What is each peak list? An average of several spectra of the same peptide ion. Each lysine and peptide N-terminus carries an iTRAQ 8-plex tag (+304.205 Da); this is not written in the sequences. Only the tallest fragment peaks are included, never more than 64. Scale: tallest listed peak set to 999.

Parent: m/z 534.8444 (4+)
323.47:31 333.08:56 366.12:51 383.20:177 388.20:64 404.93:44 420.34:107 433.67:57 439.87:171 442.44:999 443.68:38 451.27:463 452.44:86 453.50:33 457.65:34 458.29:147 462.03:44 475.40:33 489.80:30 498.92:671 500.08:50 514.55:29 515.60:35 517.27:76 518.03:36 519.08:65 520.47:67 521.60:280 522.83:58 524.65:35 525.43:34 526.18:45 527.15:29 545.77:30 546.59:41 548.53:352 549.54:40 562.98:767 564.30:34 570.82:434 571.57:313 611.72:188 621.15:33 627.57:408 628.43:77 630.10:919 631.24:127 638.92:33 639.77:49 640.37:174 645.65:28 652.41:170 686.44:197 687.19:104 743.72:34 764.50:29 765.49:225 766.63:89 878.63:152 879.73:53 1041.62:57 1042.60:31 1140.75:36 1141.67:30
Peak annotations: b4++ = 383.20; y5+++ = 420.34; b5++ = 439.87; y2++ = 442.44; y1+ = 451.27; y6+++ = 458.29; y3++ = 498.92; b6++ = 521.60; y4++ = 548.53; b7++ = 570.82; b8++ = 627.57; y5++ = 630.10; b3+ = 652.41; y6++ = 686.44; b4+ = 765.49; b4+ M+1 = 766.63; b5+ = 878.63; b5+ M+1 = 879.73; b6+ = 1041.62; b6+ M+1 = 1042.60; b7+ = 1140.75; b7+ M+1 = 1141.67
Suggested sequence: FEAIIYVLKK
Probability correct: 0.99
Modifications: only the fixed ones; Protein match: Elongation factor Tu, chloroplastic (TUFA, P17745)

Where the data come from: Source organism: Arabidopsis thaliana. Fragmentation | CID. The fragment scans are low resolution (about ±0.5 m/z).